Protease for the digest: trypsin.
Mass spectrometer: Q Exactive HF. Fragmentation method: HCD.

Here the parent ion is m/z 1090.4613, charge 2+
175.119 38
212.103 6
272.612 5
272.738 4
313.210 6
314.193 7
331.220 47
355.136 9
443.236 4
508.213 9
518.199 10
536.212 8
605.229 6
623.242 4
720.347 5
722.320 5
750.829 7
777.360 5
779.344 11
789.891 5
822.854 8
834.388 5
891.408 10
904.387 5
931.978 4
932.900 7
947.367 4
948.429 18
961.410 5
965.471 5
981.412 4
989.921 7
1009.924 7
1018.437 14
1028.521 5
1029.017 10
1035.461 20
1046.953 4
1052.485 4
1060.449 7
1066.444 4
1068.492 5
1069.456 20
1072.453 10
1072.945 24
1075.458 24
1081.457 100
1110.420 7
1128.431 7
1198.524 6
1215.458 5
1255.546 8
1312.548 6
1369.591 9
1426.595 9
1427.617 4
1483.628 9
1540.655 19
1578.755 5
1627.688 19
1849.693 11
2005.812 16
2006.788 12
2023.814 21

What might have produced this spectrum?
SGGGGGYSGGGGGGYSGGGGGGYERR
Assignment confidence: 0.99

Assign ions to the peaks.
175.12: y1, 331.22: y2, 1052.49: y11, 722.32: y16++, 750.83: y17++, 779.34: y18++, 822.85: y19++, 904.39: y20++, 932.90: y21++, 961.41: y22++, 989.92: y23++, 1018.44: y24++, 1046.95: y25++, 536.21: b7, 623.24: b8, 1128.43: b15, 1215.46: b16, 1849.69: b24, 2005.81: b25, 313.21: y2-H2O, 314.19: y2-NH3, 443.24: y3-NH3, 720.35: y6-NH3, 777.36: y7-NH3, 834.39: y8-NH3, 891.41: y9-NH3, 948.43: y10-NH3, 1035.46: y11-NH3, 1198.52: y12-NH3, 1255.55: y13-NH3, 1312.55: y14-NH3, 1369.59: y15-NH3, 1426.60: y16-NH3, 1483.63: y17-NH3, 1540.66: y18-NH3, 1627.69: y19-NH3, 981.41: y23-NH3++, 1009.92: y24-NH3++, 355.14: b6-H2O, 518.20: b7-H2O, 605.23: b8-H2O, 947.37: b14-H2O, 1110.42: b15-H2O, 508.21: a7, 1081.46: p-H2O++

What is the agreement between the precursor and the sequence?
Calc. m/z 1090.4604, error +0.8 ppm.

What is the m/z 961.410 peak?
At m/z 961.410 the ion is y22++, which denotes the last 22 residues (GGYSGGGGGGYSGGGGGGYERR), charge 2+.

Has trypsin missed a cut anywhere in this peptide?
1, C-terminal to R25.